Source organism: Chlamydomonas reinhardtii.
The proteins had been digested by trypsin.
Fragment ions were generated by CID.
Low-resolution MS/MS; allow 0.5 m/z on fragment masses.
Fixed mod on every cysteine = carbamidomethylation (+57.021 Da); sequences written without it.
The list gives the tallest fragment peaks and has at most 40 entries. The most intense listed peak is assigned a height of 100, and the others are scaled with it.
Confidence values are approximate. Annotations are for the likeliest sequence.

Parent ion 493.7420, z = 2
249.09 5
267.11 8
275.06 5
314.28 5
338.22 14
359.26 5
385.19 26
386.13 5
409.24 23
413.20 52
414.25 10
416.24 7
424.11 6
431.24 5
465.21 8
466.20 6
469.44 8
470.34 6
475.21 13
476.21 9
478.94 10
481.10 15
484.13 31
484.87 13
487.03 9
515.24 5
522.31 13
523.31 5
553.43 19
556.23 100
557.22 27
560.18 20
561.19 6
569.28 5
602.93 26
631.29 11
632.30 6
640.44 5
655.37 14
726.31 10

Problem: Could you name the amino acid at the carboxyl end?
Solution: Arginine, i.e. R.

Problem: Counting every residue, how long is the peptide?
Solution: It contains 8 residues.

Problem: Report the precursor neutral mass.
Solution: 985.469 Da; that is (m/z − 1.00728) times 2.

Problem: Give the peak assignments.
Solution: 338.22 (y2), 409.24 (y3), 413.20 (b4-H2O), 414.25 (b4-H2O isotope), 431.24 (b4), 484.87 (prec-H2O++), 556.23 (y4), 557.22 (y4 isotope), 560.18 (b5-H2O), 561.19 (b5-H2O isotope), 631.29 (b6-H2O), 655.37 (y5), 726.31 (y6)

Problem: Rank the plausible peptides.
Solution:
- EMAVFAYR (confidence 99%)

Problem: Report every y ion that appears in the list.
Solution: y2, y3, y4, y5 and y6.